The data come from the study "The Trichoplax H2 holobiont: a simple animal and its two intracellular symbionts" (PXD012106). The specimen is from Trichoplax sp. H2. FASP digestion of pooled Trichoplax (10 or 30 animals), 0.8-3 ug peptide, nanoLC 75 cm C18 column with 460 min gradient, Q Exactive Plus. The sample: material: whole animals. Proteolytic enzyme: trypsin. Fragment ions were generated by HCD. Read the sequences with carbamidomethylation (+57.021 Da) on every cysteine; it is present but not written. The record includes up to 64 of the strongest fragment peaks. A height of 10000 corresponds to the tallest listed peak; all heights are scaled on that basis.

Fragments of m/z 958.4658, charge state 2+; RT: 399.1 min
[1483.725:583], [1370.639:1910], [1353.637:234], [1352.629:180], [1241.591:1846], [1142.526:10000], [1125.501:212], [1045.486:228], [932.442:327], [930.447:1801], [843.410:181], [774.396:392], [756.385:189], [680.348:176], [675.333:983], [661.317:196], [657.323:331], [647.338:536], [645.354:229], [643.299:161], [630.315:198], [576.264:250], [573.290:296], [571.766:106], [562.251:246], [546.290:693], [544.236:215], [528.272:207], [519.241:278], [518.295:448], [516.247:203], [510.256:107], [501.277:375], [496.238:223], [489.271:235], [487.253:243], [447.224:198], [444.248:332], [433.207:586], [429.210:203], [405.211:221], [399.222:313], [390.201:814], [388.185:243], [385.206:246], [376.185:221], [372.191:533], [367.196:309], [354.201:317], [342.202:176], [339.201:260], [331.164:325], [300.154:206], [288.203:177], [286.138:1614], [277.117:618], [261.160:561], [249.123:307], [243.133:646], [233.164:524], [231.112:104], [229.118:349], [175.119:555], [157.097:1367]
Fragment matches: 175.119 y1; 288.203 y2; 680.348 y5; 843.410 y6; 930.447 y7; 1045.486 y8; 1142.526 y9; 571.766 y9(2+); 1241.591 y10; 1370.639 y11; 1483.725 y12; 157.097 b2; 286.138 b3; 433.207 b4; 546.290 b5; 675.333 b6; 774.396 b7; 1125.501 y9-NH3; 1352.629 y11-H2O; 657.323 b6-H2O; 756.385 b7-H2O; 405.211 a4; 518.295 a5; 647.338 a6; 229.118 int(VE); 233.164 int(FL-CO); 243.133 int(LE); 249.123 int(EF-CO); 261.160 int(FL); 277.117 int(EF); 342.202 int(LEV); 372.191 int(EFL-H2O); 376.185 int(VEF); 390.201 int(EFL); 489.271 int(VEFL); 519.241 int(EFLE); 1353.637 y11-H2O M+1
Candidates:
#1 GVEFLEVPDSYFNMLR	0.99
Formula: C88H130N20O26S
Mass error: -0.8 ppm
Matched intensity: 83%
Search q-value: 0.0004
Measured neutral mass: 1914.917 Da
Residues the ladder does not order: G1-V2, F12-M14